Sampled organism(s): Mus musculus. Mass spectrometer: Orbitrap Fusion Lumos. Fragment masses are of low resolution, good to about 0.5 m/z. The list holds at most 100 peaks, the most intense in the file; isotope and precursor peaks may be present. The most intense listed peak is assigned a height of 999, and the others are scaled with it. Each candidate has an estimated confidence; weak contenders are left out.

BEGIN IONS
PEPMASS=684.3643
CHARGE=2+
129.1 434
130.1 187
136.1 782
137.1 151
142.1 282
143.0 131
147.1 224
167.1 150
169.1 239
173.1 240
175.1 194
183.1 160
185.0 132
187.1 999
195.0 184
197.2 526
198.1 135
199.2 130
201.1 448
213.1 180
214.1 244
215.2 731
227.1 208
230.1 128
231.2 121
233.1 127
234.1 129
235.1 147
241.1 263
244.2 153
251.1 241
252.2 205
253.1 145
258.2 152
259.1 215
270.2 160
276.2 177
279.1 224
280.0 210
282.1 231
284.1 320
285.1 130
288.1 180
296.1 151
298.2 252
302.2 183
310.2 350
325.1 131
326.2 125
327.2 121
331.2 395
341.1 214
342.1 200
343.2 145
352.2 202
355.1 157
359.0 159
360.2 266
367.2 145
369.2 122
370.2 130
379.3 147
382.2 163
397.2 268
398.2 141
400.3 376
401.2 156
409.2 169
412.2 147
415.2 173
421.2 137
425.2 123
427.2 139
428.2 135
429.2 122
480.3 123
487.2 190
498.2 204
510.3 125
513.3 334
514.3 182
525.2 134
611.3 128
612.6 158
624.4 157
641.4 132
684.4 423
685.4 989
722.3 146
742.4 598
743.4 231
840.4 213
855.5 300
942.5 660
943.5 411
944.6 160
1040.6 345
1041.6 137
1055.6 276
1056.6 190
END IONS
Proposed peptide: LTISLTQLS[Phospho]PSK
Certainty: 0.95
Modifications: phosphorylation on S9
Elemental formula: C57H103N14O22P
Matched intensity: 38%
Protein's organism: Mus musculus
Precursor neutral mass: 1366.714 Da
Fragment matches: 129.1: y1-H2O+, 147.1: y1+, 187.1: a2+, 197.2: b2-H2O+, 215.2: b2+, 234.1: y2+, 310.2: b3-H2O+, 331.2: y3+, 397.2: b4-H2O+, 400.3: y4-H3PO4+, 415.2: b4+, 498.2: y4+, 510.3: b5-H2O+, 513.3: y5-H3PO4+, 611.3: y5+, 641.4: y6-H3PO4+, 742.4: y7-H3PO4+, 743.4: y7-H3PO4+ iso1, 840.4: y7+, 855.5: y8-H3PO4+, 942.5: y9-H3PO4+, 943.5: y9-H3PO4+ iso1, 1040.6: y9+, 1041.6: y9+ iso1, 1055.6: y10-H3PO4+, 1056.6: y10-H3PO4+ iso1